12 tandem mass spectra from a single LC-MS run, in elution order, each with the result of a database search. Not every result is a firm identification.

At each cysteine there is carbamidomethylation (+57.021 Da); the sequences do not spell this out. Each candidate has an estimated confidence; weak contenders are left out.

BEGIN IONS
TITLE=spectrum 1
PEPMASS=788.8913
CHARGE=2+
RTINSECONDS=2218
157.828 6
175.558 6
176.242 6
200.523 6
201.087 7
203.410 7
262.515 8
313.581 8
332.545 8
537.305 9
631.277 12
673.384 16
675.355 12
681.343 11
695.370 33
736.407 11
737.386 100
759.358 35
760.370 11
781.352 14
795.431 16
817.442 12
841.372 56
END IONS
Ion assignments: nothing assigned
Leading candidate: no peptide assigned

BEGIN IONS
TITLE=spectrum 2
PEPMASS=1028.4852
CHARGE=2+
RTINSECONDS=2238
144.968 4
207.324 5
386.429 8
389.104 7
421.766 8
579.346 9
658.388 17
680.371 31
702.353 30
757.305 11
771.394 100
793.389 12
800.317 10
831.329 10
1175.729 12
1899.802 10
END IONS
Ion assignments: nothing assigned
Leading candidate: none found

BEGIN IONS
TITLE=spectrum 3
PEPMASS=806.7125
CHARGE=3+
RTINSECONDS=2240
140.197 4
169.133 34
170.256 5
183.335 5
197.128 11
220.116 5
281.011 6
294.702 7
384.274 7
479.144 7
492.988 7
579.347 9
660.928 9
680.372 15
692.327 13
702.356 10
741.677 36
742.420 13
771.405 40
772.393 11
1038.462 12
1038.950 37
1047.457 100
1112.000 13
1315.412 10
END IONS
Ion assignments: nothing assigned
Leading candidate: no confident match

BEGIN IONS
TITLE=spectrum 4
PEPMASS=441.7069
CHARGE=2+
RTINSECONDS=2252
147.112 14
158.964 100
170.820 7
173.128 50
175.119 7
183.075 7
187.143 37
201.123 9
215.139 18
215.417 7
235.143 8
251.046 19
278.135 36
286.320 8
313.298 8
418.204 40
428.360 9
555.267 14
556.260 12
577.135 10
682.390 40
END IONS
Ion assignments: nothing assigned
Leading candidate: no confident match

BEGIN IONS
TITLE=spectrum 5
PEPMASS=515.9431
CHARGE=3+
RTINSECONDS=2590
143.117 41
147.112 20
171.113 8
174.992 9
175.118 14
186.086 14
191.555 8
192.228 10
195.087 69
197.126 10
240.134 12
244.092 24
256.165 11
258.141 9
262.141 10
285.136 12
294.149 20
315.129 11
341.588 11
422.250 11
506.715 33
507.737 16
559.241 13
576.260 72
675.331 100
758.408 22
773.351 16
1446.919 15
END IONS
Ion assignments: 675.331 = y6, 576.260 = y5, 758.408 = b7, 147.112 = y1, 559.241 = y5-NH3, 315.129 = int. NEA, 262.141 = y2, 258.141 = b4(2+)
Leading candidate: KKEEATALVNEADK [probable]
Monoisotopic mass: 1544.8046 Da | Matched intensity: 42% | Protein's organism: Bdellovibrio bacteriovorus

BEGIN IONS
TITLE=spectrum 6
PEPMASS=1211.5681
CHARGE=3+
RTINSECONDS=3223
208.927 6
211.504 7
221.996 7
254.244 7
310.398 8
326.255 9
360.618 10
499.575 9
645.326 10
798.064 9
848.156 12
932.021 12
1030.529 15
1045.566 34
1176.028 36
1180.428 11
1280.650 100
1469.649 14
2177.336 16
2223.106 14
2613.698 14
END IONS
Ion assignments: nothing assigned
Leading candidate: no confident match

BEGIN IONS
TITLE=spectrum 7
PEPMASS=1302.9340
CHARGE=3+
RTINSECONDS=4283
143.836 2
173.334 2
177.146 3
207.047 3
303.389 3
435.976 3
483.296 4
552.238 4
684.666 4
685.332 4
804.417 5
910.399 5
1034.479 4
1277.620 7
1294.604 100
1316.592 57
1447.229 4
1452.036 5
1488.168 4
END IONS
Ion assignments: nothing assigned
Leading candidate: not identified

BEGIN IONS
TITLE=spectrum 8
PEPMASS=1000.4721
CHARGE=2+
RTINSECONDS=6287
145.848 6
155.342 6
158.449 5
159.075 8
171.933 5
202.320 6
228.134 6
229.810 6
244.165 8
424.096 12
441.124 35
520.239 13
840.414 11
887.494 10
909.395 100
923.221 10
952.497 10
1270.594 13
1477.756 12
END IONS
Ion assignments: 909.395 = y9, 1270.594 = y12, 520.239 = y6, 159.075 = b2, 228.134 = int. NL
Leading candidate: SAASANLDVYVPYEGSDGGK [uncertain]

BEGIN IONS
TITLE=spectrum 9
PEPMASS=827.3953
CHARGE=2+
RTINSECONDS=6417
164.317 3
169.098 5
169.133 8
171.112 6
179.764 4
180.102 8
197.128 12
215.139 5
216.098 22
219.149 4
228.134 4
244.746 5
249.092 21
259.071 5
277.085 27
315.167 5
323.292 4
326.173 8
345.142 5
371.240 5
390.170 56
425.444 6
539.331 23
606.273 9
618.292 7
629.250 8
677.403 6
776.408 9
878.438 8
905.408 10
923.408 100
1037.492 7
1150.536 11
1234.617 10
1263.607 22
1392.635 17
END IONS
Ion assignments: nothing assigned
Leading candidate: none found

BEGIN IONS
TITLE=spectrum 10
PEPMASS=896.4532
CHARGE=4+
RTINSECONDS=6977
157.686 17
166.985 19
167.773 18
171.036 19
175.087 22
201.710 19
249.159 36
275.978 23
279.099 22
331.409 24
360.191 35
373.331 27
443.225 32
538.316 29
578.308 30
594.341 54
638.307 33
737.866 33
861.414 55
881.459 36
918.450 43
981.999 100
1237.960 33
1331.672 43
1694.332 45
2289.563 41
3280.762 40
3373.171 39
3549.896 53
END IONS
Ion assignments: nothing assigned
Leading candidate: none found

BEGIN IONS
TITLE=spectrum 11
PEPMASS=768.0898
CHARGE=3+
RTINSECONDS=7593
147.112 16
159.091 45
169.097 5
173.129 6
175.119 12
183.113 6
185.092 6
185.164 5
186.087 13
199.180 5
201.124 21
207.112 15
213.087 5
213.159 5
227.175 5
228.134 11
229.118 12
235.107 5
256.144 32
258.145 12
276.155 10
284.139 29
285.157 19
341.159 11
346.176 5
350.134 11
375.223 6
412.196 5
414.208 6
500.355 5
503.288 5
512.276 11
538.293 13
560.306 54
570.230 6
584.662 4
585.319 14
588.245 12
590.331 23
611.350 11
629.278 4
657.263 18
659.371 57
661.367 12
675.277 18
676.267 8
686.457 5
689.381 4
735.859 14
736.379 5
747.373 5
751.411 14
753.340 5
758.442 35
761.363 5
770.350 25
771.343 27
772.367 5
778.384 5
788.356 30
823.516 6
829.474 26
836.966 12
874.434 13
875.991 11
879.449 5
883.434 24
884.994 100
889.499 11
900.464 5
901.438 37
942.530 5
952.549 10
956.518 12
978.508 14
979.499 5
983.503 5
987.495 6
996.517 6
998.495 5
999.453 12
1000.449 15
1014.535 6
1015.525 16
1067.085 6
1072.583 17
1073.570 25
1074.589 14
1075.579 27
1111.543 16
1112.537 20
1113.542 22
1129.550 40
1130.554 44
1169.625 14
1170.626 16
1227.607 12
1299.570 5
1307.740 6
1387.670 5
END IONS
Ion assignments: nothing assigned
Leading candidate: no confident match

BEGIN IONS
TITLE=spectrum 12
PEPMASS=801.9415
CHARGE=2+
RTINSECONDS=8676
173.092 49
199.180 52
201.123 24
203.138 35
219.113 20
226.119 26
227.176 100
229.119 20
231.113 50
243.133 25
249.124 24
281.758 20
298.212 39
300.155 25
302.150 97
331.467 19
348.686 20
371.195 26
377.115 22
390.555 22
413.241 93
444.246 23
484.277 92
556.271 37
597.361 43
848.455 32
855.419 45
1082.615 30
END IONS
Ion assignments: nothing assigned
Leading candidate: no reliable match

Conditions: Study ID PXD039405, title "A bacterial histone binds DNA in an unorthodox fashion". Sample details: organism: Bdellovibrio bacteriovorus; material: cells; extract: whole cell extract; method: Q Exactive, HCD, 120 min gradient. Digested with trypsin. The data were collected using HCD fragmentation.